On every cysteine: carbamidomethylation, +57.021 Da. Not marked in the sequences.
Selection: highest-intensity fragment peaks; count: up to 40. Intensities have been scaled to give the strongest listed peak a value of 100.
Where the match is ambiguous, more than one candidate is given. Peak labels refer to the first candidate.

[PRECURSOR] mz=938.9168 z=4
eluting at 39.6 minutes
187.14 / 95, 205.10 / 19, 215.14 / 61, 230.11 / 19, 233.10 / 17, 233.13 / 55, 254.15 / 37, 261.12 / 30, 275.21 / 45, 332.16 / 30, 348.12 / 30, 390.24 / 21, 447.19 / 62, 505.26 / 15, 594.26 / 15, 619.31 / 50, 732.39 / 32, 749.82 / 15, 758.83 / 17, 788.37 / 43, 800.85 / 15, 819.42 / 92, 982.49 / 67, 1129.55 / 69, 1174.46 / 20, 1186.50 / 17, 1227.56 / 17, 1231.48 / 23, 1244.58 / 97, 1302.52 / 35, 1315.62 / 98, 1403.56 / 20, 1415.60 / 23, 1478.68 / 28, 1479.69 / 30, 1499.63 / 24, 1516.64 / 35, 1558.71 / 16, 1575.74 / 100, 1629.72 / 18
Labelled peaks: [(275.21, "y2"), (390.24, "y3"), (505.26, "y4"), (619.31, "y5"), (732.39, "y6"), (819.42, "y7"), (982.49, "y8"), (1129.55, "y9"), (1244.58, "y10"), (1315.62, "y11"), (1478.68, "y12"), (1575.74, "y13"), (788.37, "y13^2"), (215.14, "b2"), (1516.64, "b14"), (758.83, "b14^2"), (1629.72, "b15"), (1227.56, "y10-NH3"), (1558.71, "y13-NH3"), (254.15, "b3-H2O"), (1499.63, "b14-NH3"), (749.82, "b14-H2O^2"), (187.14, "a2"), (205.10, "int(TM-CO)"), (230.11, "int(TGA)"), (233.10, "int(TM)"), (233.13, "int(PY-CO)"), (261.12, "int(PY)"), (332.16, "int(PYA)"), (348.12, "int(TMD)"), (447.19, "int(PYAD)"), (594.26, "int(PYADF)"), (1479.69, "y12 M+1")]
Best match: ITGATNGWDHNYDALTMDSNPYADFYSINDDKK, 90%
Elemental formula: C164H234N42O58S
Calculated mass: 3751.6373 Da
Error: +0.2 ppm
Bonds covered: 15 of 32
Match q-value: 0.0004
Organism: Flavobacterium johnsoniae
Cleavage: one end was not made by the enzyme
Residues the ladder does not order: I1-T2, G3-A14, T16-N20

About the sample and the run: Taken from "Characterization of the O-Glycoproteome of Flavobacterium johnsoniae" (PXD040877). Origin (species): Flavobacterium johnsoniae UW101. The sample: strain: UW101; extract: SDS-PAGE gel bands, trypsin digest. The peptides result from digestion with trypsin. Note that the instrument was Orbitrap Fusion Lumos.